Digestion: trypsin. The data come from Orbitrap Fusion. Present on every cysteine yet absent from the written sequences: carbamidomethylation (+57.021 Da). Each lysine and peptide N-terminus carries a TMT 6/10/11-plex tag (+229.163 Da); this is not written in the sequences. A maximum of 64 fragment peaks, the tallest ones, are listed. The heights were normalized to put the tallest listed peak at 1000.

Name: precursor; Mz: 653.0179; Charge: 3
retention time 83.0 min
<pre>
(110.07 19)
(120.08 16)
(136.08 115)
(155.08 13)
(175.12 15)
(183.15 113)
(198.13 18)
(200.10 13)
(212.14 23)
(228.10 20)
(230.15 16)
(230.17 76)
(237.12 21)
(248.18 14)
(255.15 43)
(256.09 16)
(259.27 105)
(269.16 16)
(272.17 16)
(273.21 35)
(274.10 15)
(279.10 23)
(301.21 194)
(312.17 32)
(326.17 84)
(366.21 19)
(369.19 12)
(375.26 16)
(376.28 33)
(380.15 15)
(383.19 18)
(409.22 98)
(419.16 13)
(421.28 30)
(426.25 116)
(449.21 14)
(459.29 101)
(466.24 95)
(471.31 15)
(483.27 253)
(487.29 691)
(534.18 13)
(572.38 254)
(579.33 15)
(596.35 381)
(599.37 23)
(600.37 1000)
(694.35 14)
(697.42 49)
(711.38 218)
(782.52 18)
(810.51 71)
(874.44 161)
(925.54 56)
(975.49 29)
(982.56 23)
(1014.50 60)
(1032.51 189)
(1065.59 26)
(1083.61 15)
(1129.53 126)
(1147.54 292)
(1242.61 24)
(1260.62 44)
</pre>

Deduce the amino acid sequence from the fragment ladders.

The 3+ precursor at m/z 653.0179 corresponds to a neutral mass of 1956.032 Da.

The y series goes from the C-terminus, and its starting value is water plus a proton (19.018):
y1 175.12: +156.10 = R
y2 272.17: +97.05 = P
y4 426.25: +154.08 = a gap that could be G + P
y5 483.27: +57.02 = G
y6 596.35: +113.08 = L/I
y7 711.38: +115.03 = D
y8 874.44: +163.06 = Y
y9 975.49: +101.05 = T
y10 1032.51: +57.02 = G
y11 1147.54: +115.03 = D
y12 1260.62: +113.08 = L/I
Last y ion to whole peptide (MH+): 696.42 = a stretch that the mass alone does not identify

In the b series, reading runs from the N-terminus and begins at a proton (1.007):
b1 301.21: +300.20 = A with the terminal +229.16
b2 487.29: +186.08 = W
b3 600.37: +113.08 = L/I
b4 697.42: +97.05 = P
b5 810.51: +113.09 = L/I
b6 925.54: +115.03 = D
b7 982.56: +57.02 = G
b8 1083.61: +101.05 = T

Result: AWLPLDGTYDLG[gap 154.08]PR, incomplete where a mass is shown. Leu and Ile weigh the same, so both are written L.

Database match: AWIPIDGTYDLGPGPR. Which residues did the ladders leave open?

Gap 154.08 -> PG (154.074)
The whole peptide comes to 1956.031 Da, against 1956.032 measured.

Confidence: 0.99
Assignments: [(600.37, "b3"), (487.29, "b2"), (596.35, "y6"), (1147.54, "y11"), (572.38, "a3"), (483.27, "y5"), (711.38, "y7"), (301.21, "b1"), (1032.51, "y10"), (874.44, "y8"), (1129.53, "y11-H2O"), (426.25, "y4"), (136.08, "immonium Y"), (459.29, "a2"), (409.22, "y4-NH3"), (466.24, "y5-NH3"), (326.17, "int PID"), (230.17, "tag ion"), (810.51, "b5"), (1014.50, "y10-H2O"), (925.54, "b6"), (697.42, "b4"), (1260.62, "y12"), (255.15, "y2-NH3"), (273.21, "a1"), (312.17, "y3-NH3"), (975.49, "y9"), (1065.59, "b8-H2O"), (1242.61, "y12-H2O"), (982.56, "b7"), (279.10, "int YD"), (383.19, "int PIDG"), (782.52, "a5"), (272.17, "y2"), (256.09, "int DGT-H2O"), (380.15, "int TYD"), (579.33, "y6-NH3"), (274.10, "int DGT"), (175.12, "y1"), (1083.61, "b8"), (694.35, "y7-NH3"), (155.08, "int GP")]